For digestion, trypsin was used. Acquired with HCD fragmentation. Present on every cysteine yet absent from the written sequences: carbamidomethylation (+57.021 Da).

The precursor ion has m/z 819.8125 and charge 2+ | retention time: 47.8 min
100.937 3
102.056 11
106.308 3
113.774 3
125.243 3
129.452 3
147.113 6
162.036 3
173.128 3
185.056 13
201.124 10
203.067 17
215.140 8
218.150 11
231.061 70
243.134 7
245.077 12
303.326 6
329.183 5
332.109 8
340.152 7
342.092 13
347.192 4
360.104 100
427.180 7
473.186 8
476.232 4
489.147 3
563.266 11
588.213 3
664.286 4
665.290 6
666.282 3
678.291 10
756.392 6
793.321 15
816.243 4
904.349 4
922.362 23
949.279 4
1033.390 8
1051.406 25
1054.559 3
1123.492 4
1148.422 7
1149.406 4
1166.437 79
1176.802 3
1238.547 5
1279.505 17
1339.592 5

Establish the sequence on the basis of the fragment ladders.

Neutral precursor mass: 1637.610 Da, from m/z 819.8125 at charge 2+.

y ladder from the C-terminus, baseline water + proton = 19.018:
y1 147.113: +128.095 = K
y2 218.150: +71.037 = A
y3 347.192: +129.042 = E
y4 476.232: +129.040 = E
y5 563.266: +87.034 = S
y6 678.291: +115.025 = D
y7 793.321: +115.030 = D
y8 922.362: +129.041 = E
y9 1051.406: +129.044 = E
y10 1166.437: +115.031 = D
y11 1279.505: +113.068 = L/I
Mass difference, last y ion to MH+: 359.11 = a stretch that the mass alone does not identify

The b series is read from the N-terminus and starts from a proton (1.007):
b2 231.061: +230.054 = tentatively D + D
b3 360.104: +129.043 = E
b4 473.186: +113.082 = L/I
b5 588.213: +115.027 = D

Partial sequence: <230.054>ELDEEDDSEEAK. Leu and Ile weigh the same, so both are written L.

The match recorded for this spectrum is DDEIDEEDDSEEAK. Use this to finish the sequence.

230.054: DD, 230.054 by calculation
Its calculated mass is 1637.606 Da, and the precursor gives 1637.610.

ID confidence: 99%
Annotated peaks:
imm E: 102.06
y(1): 147.11
y(2)-NH3: 201.12
a(2): 203.07
internal EI-CO: 215.14
y(2): 218.15
b(2): 231.06
internal EI: 243.13
internal DE: 245.08
y(3)-H2O: 329.18
a(3): 332.11
b(3)-H2O: 342.09
y(3): 347.19
b(3): 360.10
b(4): 473.19
y(4): 476.23
internal DEED: 489.15
y(5): 563.27
b(5): 588.21
y(6): 678.29
y(7): 793.32
y(8)-H2O: 904.35
y(8): 922.36
y(9)-H2O: 1033.39
y(9): 1051.41
y(10)-H2O: 1148.42
y(10)-NH3: 1149.41
y(10): 1166.44
y(11): 1279.51